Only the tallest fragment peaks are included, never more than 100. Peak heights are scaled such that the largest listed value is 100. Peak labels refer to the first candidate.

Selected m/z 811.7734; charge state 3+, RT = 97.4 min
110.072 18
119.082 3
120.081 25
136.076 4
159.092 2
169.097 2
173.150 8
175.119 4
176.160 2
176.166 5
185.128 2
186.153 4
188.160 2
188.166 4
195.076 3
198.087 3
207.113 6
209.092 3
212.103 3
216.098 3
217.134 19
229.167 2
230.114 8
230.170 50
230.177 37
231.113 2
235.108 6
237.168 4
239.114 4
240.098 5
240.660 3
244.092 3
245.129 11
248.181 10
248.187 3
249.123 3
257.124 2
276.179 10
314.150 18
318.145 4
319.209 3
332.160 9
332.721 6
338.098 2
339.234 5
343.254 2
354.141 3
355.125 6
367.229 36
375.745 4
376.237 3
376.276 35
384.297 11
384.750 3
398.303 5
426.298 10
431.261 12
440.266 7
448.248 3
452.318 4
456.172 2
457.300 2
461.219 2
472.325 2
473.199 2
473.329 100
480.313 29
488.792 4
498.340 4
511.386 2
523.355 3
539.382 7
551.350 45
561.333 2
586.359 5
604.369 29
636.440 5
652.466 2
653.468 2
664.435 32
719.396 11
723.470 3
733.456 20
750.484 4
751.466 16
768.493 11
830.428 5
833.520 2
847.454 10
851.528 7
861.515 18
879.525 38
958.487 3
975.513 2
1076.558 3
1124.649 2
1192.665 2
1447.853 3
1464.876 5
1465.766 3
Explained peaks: 473.33 = y2 | 230.17 = tag ion | 551.35 = b3 | 879.53 = b6 | 367.23 = b1 | 376.28 = y1 | 664.44 = b4 | 480.31 = b2 | 604.37 = y3 | 120.08 = Imm-F | 733.46 = b5-H2O | 217.13 = int(PF-CO) | 314.15 = int(PFS-H2O) | 861.52 = b6-H2O | 110.07 = Imm-H | 751.47 = b5 | 431.26 = b6-H2O²⁺ | 245.13 = int(PF) | 719.40 = y4 | 276.18 = b3²⁺ | 847.45 = y5 | 332.16 = int(PFS) | 230.11 = int(TQ) | 440.27 = b6²⁺ | 851.53 = a6 | 235.11 = int(FS) | 207.11 = int(FS-CO) | 332.72 = b4²⁺ | 830.43 = y5-NH3 | 586.36 = y3-H2O | 636.44 = a4 | 339.23 = a1 | 237.17 = y2²⁺ | 488.79 = b7²⁺ | 452.32 = a2 | 958.49 = y6-NH3 | 216.10 = int(SQ) | 240.66 = b2²⁺ | 212.10 = int(TQ-H2O) | 523.36 = a3 | 723.47 = a5 | 1076.56 = y7 | 376.24 = b5²⁺ | 244.09 = int(QD) | 198.09 = int(SQ-H2O) | 249.12 = int(FT) | 1192.67 = b9-H2O | 257.12 = int(QQ) | 185.13 = int(LA) | 473.20 = int(TQQD) | 231.11 = int(FT-H2O) | 975.51 = y6
Proposed peptide: (+229.16)-HLALSQPFSFTQQDMPK(+229.16)
Estimated confidence: confident, 99%
Could also be: nothing close
Elemental formula: C105[13C]8H175N25[15N]2O30S; Monoisotopic mass: 2432.2928 Da; Precursor error: +2.3 ppm; Bonds covered: 14 of 16; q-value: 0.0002; Organism: Homo sapiens

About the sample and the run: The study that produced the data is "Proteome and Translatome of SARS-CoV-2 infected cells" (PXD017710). Biological source: Homo sapiens. Recorded for this sample: run type: fraction series; material: cells; fraction: 8. Digestion enzyme: trypsin. Data were collected with HCD fragmentation on Q Exactive HF.